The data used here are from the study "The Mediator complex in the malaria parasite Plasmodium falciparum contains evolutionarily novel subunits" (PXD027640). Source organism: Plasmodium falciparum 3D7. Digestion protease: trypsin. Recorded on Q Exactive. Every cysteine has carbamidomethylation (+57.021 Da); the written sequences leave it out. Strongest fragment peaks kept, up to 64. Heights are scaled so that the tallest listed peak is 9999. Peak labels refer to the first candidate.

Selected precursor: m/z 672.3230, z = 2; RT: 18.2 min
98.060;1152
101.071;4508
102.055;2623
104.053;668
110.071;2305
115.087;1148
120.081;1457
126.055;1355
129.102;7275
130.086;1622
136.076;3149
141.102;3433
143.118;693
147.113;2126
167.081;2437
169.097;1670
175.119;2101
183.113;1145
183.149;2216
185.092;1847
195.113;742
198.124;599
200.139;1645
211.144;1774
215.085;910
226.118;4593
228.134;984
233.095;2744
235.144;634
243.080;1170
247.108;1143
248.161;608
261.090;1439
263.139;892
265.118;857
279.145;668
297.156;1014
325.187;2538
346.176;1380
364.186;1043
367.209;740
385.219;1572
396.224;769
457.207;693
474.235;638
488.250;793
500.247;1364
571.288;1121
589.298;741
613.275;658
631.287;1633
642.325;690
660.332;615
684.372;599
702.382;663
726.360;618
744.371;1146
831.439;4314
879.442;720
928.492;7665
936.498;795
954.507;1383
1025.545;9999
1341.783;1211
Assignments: 147.113 -> y1, 248.161 -> y2, 385.219 -> y3, 500.247 -> y4, 631.287 -> y5, 744.371 -> y6, 954.507 -> y8, 261.090 -> b2, 129.102 -> y1-H2O, 130.086 -> y1-NH3, 367.209 -> y3-H2O, 613.275 -> y5-H2O, 726.360 -> y6-H2O, 936.498 -> y8-H2O, 243.080 -> b2-H2O, 102.055 -> a1, 233.095 -> a2, 104.053 -> Imm-M, 110.071 -> Imm-H
Peptide: EMEPLIMN(deam)HTK (99%)
Elemental formula: C57H94N14O19S2 | Calculated mass: 1342.6261 Da | Precursor mass error: +4.0 ppm | Explained intensity: 29% | Backbone bonds with an ion: 8 of 10 | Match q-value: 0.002 | Protein: 60S ribosomal protein L32 (PF3D7_0903900, Q8I3B0) | Protein positions: 81-91 | Measured neutral mass: 1342.631 Da